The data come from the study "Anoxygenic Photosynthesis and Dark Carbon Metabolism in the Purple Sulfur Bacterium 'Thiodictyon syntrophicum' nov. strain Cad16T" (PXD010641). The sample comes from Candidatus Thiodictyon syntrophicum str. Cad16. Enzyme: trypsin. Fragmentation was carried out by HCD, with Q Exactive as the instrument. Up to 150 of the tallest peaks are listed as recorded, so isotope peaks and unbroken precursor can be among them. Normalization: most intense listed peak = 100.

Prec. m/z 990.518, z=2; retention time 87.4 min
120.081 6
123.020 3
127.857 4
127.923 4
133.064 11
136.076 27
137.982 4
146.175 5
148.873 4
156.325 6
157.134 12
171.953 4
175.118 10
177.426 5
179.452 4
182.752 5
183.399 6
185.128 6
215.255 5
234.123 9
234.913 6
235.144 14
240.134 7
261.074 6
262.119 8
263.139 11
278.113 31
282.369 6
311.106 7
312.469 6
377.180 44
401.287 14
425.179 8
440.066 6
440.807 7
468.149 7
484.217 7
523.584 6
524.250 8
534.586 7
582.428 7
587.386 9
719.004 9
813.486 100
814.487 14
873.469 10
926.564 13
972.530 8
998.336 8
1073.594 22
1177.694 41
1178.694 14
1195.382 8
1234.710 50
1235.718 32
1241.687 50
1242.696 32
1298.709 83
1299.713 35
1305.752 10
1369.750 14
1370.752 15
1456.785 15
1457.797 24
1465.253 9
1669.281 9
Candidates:
1. VYNFSAGPAM[Oxidation]LPESVLLR	0.99
Intensity explained: 76%
Backbone bonds with an ion: 12 of 17
Neutral mass: 1979.021 Da
Peak identities: 813.486 = y7, 1298.709 = y12, 1234.710 = y12-CH4SO, 1241.687 = y11, 377.180 = b3, 1177.694 = y11-CH4SO, 1299.713 = y12 13C, 1235.718 = y12-CH4SO 13C, 1242.696 = y11 13C, 278.113 = int. YN, 136.076 = Imm-Y, 1457.797 = y14 13C, 1073.594 = y9, 1370.752 = y13 13C, 1456.785 = y14, 1178.694 = y11-CH4SO 13C, 814.487 = y7 13C, 401.287 = y3, 1369.750 = y13, 235.144 = a2, 926.564 = y8, 263.139 = b2, 175.118 = y1, 1305.752 = y13-CH4SO, 234.123 = int. NF-CO, 587.386 = y5, 425.179 = int. YNF, 524.250 = b4, 262.119 = int. NF, 120.081 = Imm-F